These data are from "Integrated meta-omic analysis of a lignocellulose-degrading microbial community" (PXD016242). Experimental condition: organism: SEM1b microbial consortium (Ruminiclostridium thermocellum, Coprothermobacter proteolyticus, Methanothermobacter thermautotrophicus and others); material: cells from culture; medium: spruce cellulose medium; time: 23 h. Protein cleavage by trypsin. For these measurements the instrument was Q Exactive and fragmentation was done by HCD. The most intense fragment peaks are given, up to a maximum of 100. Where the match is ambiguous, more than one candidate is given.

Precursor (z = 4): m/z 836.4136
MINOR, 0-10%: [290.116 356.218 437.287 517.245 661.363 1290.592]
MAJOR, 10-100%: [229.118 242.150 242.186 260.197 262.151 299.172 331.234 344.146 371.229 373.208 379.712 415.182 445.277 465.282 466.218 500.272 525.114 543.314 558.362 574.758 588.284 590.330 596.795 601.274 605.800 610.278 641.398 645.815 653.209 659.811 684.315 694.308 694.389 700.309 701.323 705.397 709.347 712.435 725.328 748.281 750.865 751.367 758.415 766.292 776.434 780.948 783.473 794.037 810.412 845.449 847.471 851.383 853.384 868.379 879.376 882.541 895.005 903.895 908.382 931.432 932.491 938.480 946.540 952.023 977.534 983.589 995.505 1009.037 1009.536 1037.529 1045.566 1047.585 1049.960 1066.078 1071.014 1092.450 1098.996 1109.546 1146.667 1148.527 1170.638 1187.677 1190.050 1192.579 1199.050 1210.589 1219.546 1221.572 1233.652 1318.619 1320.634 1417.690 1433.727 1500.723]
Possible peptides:
* LKEEC[Trioxidation]DIPIFHDDQHGTAVVTVAAM[Oxidation]INALK	85%
Modified residues: trioxidation on C5 and oxidation on M25; Chemical formula: C144H232N38O49S2; Calculated monoisotopic mass: 3341.6272 Da; Precursor mass error: -0.6 ppm; Share of listed intensity explained: 44%; Taxon: Acetivibrio thermocellus; Neutral mass: 3341.625 Da
Marked peaks:
internal-VAA: 242.150
b2: 242.186
y2: 260.197
internal-AAM[Oxidation]: 290.116
internal-INA: 299.172
y3: 331.234
b3: 371.229
y4: 445.277
b4: 500.272
internal-EEC[Trioxidation]D: 525.114
y5: 558.362
b10-NH3^2: 610.278
y6-CH4SO: 641.398
y6: 705.397
y7-CH4SO: 712.435
internal-PIFHDD: 725.328
b6-H2O: 748.281
b6: 766.292
y7: 776.434
y8-CH4SO: 783.473
y8: 847.471
a7: 851.383
b7: 879.376
y9-CH4SO: 882.541
y9: 946.540
y10-CH4SO: 983.589
y10: 1047.585
b19^2: 1098.996
b20^2: 1148.527
b21-H2O^2: 1190.050
b21^2: 1199.050
b10-NH3: 1219.546